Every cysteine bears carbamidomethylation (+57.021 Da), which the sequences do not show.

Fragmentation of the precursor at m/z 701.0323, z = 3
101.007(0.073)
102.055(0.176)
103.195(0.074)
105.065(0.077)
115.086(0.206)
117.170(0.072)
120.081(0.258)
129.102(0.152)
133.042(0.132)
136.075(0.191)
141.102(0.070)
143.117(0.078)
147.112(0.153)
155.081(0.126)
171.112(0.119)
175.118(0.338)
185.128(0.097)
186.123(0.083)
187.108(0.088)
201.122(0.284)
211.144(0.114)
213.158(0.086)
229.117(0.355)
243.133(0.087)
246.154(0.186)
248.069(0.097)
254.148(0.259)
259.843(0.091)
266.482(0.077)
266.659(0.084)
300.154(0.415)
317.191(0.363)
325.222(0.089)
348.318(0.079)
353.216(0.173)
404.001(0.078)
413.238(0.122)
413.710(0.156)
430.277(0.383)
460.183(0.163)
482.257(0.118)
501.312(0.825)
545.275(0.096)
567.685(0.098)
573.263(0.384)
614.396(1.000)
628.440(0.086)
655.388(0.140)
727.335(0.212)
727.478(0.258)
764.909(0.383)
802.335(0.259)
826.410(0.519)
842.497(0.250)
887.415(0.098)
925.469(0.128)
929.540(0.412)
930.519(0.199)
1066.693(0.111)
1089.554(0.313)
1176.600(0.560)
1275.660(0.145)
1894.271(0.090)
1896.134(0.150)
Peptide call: VEALCPGVVSCSDILALAAR (0.99)
Formula: C89H153N25O29S2
Precursor mass error: +2.1 ppm
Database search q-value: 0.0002
Observed mass: 2100.075 Da
Ion assignments:
102.055: immonium E
133.042: immonium C(cam)
155.081: internal-PG
175.118: y1
185.128: internal-AL
187.108: internal-VS
201.122: a2
229.117: b2
246.154: y2
248.069: internal-SC
254.148: internal-PGV
300.154: b3
317.191: y3
353.216: internal-PGVV
413.238: b4
430.277: y4
501.312: y5
545.275: a5
573.263: b5
614.396: y6
727.335: b7
727.478: y7
764.909: y15(2+)
826.410: b8
842.497: y8
925.469: b9
929.540: y9
1176.600: y11
1275.660: y12

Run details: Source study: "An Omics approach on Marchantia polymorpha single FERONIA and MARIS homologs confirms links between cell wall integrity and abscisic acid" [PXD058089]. Sample species: Marchantia polymorpha. The sample: run type: fraction series; material: thallus with rhizoids; pooled conditions: Tak-1, Tak-2, Mpfer-1, Mpmri-1; extract: strong cation exchange fractionation; fraction: SCX fraction 5. enzyme=trypsin. The peptide ions were fragmented by HCD; the mass spectrometer was Q Exactive Plus.